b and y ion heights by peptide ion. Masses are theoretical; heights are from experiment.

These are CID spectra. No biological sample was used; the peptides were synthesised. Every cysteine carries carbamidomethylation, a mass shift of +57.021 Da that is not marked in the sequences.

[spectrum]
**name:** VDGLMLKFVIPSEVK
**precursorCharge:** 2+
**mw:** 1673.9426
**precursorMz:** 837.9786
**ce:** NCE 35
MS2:
- (246.181, 0.03) <y2>
- (272.124, 0.02) <b3>
- (385.208, 0.04) <b4>
- (459.768, 0.02) <y8^2>
- (462.256, 0.03) <y4>
- (502.286, 0.02) <b9^2>
- (516.249, 0.03) <b5>
- (559.309, 0.64) <y5>
- (580.358, 0.01) <y10^2>
- (629.333, 0.11) <b6>
- (645.878, 0.07) <y11^2>
- (650.870, 0.01) <b12^2>
- (672.393, 0.27) <y6>
- (702.420, 0.03) <y12^2>
- (715.392, 0.01) <b13^2>
- (730.931, 1.00) <y13^2>
- (757.428, 0.08) <b7>
- (764.926, 0.01) <b14^2>
- (771.461, 0.25) <y7>
- (788.444, 0.06) <y14^2>
- (904.496, 0.14) <b8>
- (918.529, 0.71) <y8>
- (1003.565, 0.23) <b9>
- (1046.625, 0.37) <y9>
- (1116.649, 0.63) <b10>
- (1159.708, 0.18) <y10>
- (1213.701, 0.02) <b11>
- (1290.749, 0.12) <y11>
- (1300.733, 0.02) <b12>
- (1429.776, 0.12) <b13>
- (1528.844, 0.08) <b14>

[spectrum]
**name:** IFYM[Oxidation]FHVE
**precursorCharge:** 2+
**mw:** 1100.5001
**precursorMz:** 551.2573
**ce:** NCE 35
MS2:
- (247.129, 0.03) <y2>
- (261.160, 0.24) <b2>
- (384.188, 0.04) <y3>
- (421.181, 0.16) <y6^2>
- (424.223, 0.03) <b3>
- (428.197, 0.05) <b6^2>
- (477.731, 0.07) <b7^2>
- (494.715, 0.13) <y7^2>
- (531.256, 0.09) <y4>
- (571.258, 0.04) <b4>
- (678.292, 0.11) <y5>
- (718.327, 0.01) <b5>
- (841.355, 1.00) <y6>
- (855.386, 0.05) <b6>
- (954.454, 0.02) <b7>
- (988.423, 0.09) <y7>

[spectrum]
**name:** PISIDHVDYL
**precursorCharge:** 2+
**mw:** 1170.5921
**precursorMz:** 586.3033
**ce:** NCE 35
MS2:
- (211.144, 0.16) <b2>
- (295.165, 0.22) <y2>
- (298.176, 0.06) <b3>
- (323.663, 0.02) <y5^2>
- (332.177, 0.01) <b6^2>
- (381.711, 0.09) <b7^2>
- (410.192, 0.06) <y3>
- (411.260, 0.05) <b4>
- (439.224, 0.33) <b8^2>
- (481.235, 0.03) <y8^2>
- (509.261, 0.20) <y4>
- (520.756, 0.94) <b9^2>
- (526.287, 0.23) <b5>
- (537.777, 0.13) <y9^2>
- (646.320, 0.07) <y5>
- (663.346, 0.12) <b6>
- (761.346, 0.08) <y6>
- (762.414, 0.32) <b7>
- (874.430, 0.06) <y7>
- (877.441, 0.61) <b8>
- (961.463, 1.00) <y8>
- (1040.505, 0.21) <b9>
- (1074.547, 0.05) <y9>

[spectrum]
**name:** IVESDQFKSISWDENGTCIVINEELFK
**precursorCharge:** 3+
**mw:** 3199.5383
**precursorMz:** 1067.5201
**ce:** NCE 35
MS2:
- (342.202, 0.02) <b3>
- (407.265, 0.08) <y3>
- (429.234, 0.01) <b4>
- (474.245, 0.01) <b8^2>
- (536.308, 0.12) <y4>
- (544.261, 0.03) <b5>
- (574.303, 0.01) <b10^2>
- (617.819, 0.01) <b11^2>
- (632.834, 0.04) <y10^2>
- (665.350, 0.10) <y5>
- (672.320, 0.04) <b6>
- (683.358, 0.03) <y11^2>
- (710.859, 0.02) <b12^2>
- (711.869, 0.03) <y12^2>
- (768.372, 0.09) <b13^2>
- (779.393, 0.98) <y6>
- (819.388, 0.10) <b7>
- (833.411, 0.09) <y14^2>
- (889.915, 0.08) <b15^2>
- (890.925, 0.12) <y15^2>
- (892.477, 0.98) <y7>
- (918.426, 0.13) <b16^2>
- (947.483, 0.13) <b8>
- (968.950, 0.06) <b17^2>
- (983.964, 0.23) <y16^2>
- (991.546, 1.00) <y8>
- (1027.480, 0.45) <y17^2>
- (1034.515, 0.14) <b9>
- (1048.965, 0.17) <b18^2>
- (1084.022, 0.04) <y18^2>
- (1104.630, 0.37) <y9>
- (1105.507, 0.43) <b19^2>
- (1127.538, 0.11) <y19^2>
- (1147.599, 0.41) <b10>
- (1155.041, 0.33) <b20^2>
- (1191.586, 0.18) <y20^2>
- (1211.583, 0.17) <b21^2>
- (1234.631, 0.14) <b11>
- (1264.661, 0.54) <y10>
- (1268.605, 0.13) <b22^2>
- (1329.149, 0.10) <y22^2>
- (1333.126, 0.15) <b23^2>
- (1365.708, 0.11) <y11>
- (1386.663, 0.04) <y23^2>
- (1397.647, 0.07) <b24^2>
- (1420.711, 0.23) <b12>
- (1422.730, 0.31) <y12>
- (1430.179, 0.15) <y24^2>
- (1454.189, 0.07) <b25^2>
- (1494.700, 0.21) <y25^2>
- (1527.724, 0.13) <b26^2>
- (1535.738, 0.14) <b13>
- (1536.773, 0.16) <y13>
- (1544.234, 0.04) <y26^2>
- (1664.780, 0.07) <b14>
- (1665.815, 0.09) <y14>
- (1778.823, 0.04) <b15>
- (1780.842, 0.08) <y15>
- (1835.845, 0.02) <b16>
- (1936.892, 0.01) <b17>

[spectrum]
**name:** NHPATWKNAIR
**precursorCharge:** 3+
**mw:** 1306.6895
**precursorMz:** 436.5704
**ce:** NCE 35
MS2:
- (175.119, 0.02) <y1>
- (252.109, 0.15) <b2>
- (288.203, 0.02) <y2>
- (301.193, 0.02) <y5^2>
- (359.240, 0.03) <y3>
- (394.232, 0.02) <y6^2>
- (418.214, 0.06) <b7^2>
- (420.199, 0.02) <b4>
- (444.756, 0.02) <y7^2>
- (473.283, 0.18) <y4>
- (480.275, 0.04) <y8^2>
- (521.247, 0.02) <b5>
- (528.801, 1.00) <y9^2>
- (597.331, 0.02) <y10^2>
- (601.378, 0.03) <y5>
- (707.326, 0.03) <b6>